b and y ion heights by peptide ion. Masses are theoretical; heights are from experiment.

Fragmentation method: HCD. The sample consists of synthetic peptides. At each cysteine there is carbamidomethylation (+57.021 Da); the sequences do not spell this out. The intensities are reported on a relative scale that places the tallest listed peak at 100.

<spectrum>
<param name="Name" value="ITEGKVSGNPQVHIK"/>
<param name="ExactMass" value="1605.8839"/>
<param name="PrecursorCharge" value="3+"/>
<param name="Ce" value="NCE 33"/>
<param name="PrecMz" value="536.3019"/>
<m_z>147.113 215.139 260.197 361.221 397.256 496.324 529.298 539.804 603.851 624.383 628.366 632.362 674.354 696.883 715.398 721.436 747.407 772.420 835.478 886.463 892.500 979.532 1078.600 1263.717</m_z>
<height>29 40 21 56 48 28 2 2 13 15 5 38 12 47 1 95 100 4 8 11 26 84 48 5</height>
<annotation>"y1+" "b2+" "y2+" "y6++" "y3+" "y4+" "b5+" "y10++" "y11++" "y5+" "b6+" "y12++" "b13++" "y13++" "b7+" "y6+" "y14++" "b8+" "y7+" "b9+" "y8+" "y9+" "y10+" "y12+"</annotation>
</spectrum>

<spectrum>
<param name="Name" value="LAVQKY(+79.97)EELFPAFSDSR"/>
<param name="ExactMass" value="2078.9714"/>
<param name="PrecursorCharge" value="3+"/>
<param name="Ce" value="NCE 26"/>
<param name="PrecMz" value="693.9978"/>
<m_z>185.128 262.151 284.197 377.178 390.188 412.255 456.715 463.722 464.210 521.236 577.778 611.278 651.312 682.315 779.368 912.423 926.437 948.432 1039.521 1041.465 1154.549 1301.618</m_z>
<height>4 10 2 1 69 1 1 16 7 17 22 13 6 12 100 1 9 2 1 17 25 18</height>
<annotation>"b2+" "y2+" "b3+" "y3+" "y7++" "b4+" "b7++" "y8++" "y4+" "b8++" "b9++" "y5+" "b10++" "y6+" "y7+" "b7+" "y8+" "y15++" "y9+" "b8+" "b9+" "b10+"</annotation>
</spectrum>

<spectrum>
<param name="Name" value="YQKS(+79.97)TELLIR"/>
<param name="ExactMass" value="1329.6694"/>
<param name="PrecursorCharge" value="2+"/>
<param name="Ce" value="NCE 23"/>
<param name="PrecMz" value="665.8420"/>
<m_z>175.119 288.203 292.129 401.287 420.224 514.371 520.281 584.310 643.414 744.461 817.313 911.460 930.397 1039.555 1043.481 1156.565</m_z>
<height>30 19 67 17 17 15 100 16 7 14 7 43 10 48 12 20</height>
<annotation>"y1+" "y2+" "b2+" "y3+" "b3+" "y4+" "y8++" "y9++" "y5+" "y6+" "b6+" "y7+" "b7+" "y8+" "b8+" "b9+"</annotation>
</spectrum>

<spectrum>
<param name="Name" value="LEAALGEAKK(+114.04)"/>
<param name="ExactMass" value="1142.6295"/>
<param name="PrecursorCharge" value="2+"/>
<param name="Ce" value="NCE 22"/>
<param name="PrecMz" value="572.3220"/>
<m_z>243.134 261.156 314.171 380.222 385.208 389.251 451.259 460.288 498.292 515.780 555.314 589.330 646.352 684.356 755.393 759.436 830.473 883.488 901.510 1030.553</m_z>
<height>37 9 25 2 36 5 17 12 32 9 5 12 100 6 4 42 26 5 51 3</height>
<annotation>"b2+" "y1+" "b3+" "y6++" "b4+" "y2+" "y8++" "y3+" "b5+" "y9++" "b6+" "y4+" "y5+" "b7+" "b8+" "y6+" "y7+" "b9+" "y8+" "y9+"</annotation>
</spectrum>

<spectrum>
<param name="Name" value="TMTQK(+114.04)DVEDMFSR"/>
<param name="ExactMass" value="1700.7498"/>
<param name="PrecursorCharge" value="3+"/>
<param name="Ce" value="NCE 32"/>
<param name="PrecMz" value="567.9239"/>
<m_z>175.119 233.095 262.151 270.634 334.143 409.219 462.202 540.260 620.785 655.287 684.814 704.340 735.338 784.329 819.367 883.398 918.435 998.425 1240.563</m_z>
<height>14 36 23 2 6 55 3 63 19 100 3 4 16 94 11 29 3 54 28</height>
<annotation>"y1+" "b2+" "y2+" "y4++" "b3+" "y3+" "b4+" "y4+" "y9++" "y5+" "y10++" "b5+" "y11++" "y6+" "b6+" "y7+" "b7+" "y8+" "y9+"</annotation>
</spectrum>

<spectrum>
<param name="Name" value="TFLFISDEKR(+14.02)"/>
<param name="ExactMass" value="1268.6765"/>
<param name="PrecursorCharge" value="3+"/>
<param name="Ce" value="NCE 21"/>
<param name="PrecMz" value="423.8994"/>
<m_z>223.640 249.123 317.230 324.669 362.207 381.211 454.745 511.287 561.299 584.822 648.331 761.415 908.484</m_z>
<height>2 17 1 2 2 9 28 100 2 13 11 8 1</height>
<annotation>"y3++" "b2+" "y2+" "y5++" "b3+" "y6++" "y7++" "y8++" "y4+" "y9++" "y5+" "y6+" "y7+"</annotation>
</spectrum>

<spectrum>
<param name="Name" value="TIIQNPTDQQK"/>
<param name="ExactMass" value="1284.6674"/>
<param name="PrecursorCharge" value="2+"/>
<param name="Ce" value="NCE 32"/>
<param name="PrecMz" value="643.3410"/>
<m_z>147.113 215.139 275.171 328.223 358.682 403.230 456.282 479.733 518.257 536.275 619.305 716.357 830.400 958.459 1071.543</m_z>
<height>5 93 5 12 6 10 5 4 11 5 8 100 71 21 37</height>
<annotation>"y1+" "b2+" "y2+" "b3+" "y6++" "y3+" "b4+" "y8++" "y4+" "y9++" "y5+" "y6+" "y7+" "y8+" "y9+"</annotation>
</spectrum>

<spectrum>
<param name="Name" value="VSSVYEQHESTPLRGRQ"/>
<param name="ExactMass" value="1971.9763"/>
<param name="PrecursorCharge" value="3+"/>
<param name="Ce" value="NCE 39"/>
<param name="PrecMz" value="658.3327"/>
<m_z>147.076 187.108 274.140 303.178 360.199 363.722 457.762 516.300 522.283 530.241 590.813 654.842 719.363 726.437 800.895 827.485 850.429 893.945 914.517 937.461 1043.559 1180.618</m_z>
<height>34 30 16 5 28 8 26 5 29 4 70 50 56 13 100 4 14 28 16 37 9 6</height>
<annotation>"y1+" "b2+" "b3+" "y2+" "y3+" "y6++" "y8++" "y4+" "y9++" "b9++" "y10++" "y11++" "y12++" "y6+" "y13++" "y7+" "y14++" "y15++" "y8+" "y16++" "y9+" "y10+"</annotation>
</spectrum>